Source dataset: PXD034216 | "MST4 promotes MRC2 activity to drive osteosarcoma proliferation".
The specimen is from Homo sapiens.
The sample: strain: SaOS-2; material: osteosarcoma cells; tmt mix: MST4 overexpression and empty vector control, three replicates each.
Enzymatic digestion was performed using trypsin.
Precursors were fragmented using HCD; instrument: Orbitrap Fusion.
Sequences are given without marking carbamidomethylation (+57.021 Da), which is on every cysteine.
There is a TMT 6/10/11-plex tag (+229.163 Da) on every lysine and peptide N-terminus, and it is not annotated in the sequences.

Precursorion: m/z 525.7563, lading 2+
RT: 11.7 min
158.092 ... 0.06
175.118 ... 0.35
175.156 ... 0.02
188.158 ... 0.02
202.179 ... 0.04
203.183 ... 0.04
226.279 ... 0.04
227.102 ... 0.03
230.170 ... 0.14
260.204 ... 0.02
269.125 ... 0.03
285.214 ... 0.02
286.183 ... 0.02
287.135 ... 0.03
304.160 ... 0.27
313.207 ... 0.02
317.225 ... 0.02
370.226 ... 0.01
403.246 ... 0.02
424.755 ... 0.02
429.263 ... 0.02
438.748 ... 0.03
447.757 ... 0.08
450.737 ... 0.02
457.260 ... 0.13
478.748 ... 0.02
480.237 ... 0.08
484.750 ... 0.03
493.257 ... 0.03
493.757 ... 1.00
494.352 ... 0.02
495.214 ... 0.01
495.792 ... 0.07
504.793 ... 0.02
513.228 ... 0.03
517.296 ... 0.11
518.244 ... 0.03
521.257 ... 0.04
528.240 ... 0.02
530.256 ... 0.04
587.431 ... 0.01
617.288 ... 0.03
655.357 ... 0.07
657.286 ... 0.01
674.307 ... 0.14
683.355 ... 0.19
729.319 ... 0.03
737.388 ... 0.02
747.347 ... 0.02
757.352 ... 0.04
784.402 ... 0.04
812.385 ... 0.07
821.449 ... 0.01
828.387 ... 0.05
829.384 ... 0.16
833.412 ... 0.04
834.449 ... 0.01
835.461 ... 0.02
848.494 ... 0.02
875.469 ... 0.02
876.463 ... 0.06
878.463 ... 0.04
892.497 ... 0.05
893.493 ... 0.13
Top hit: M[Oxidation]GSPEER - 98%
Formula: C39[13C]4H72N11[15N]O16S
Theoretical neutral mass: 1049.5014 Da
Precursor mass error: -3.2 ppm
Share of listed intensity explained: 58%
Cleavages seen: 5 of 6
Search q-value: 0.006
Protein match: Rab3 GTPase-activating protein catalytic subunit (RAB3GAP1, Q15042)
Species: Homo sapiens
Observed mass: 1049.498 Da
Stretches of unproven order: P4-E5
Labelled peaks: [(175.118, "y1"), (304.160, "y2"), (530.256, "y4"), (617.288, "y5"), (674.307, "y6"), (521.257, "b3"), (747.347, "b5"), (158.092, "y1-NH3"), (287.135, "y2-NH3"), (513.228, "y4-NH3"), (657.286, "y6-NH3"), (370.226, "b2-CH4SO"), (457.260, "b3-CH4SO"), (683.355, "b5-CH4SO"), (493.257, "a3"), (493.757, "p-CH4SO^2"), (230.170, "whole tag")]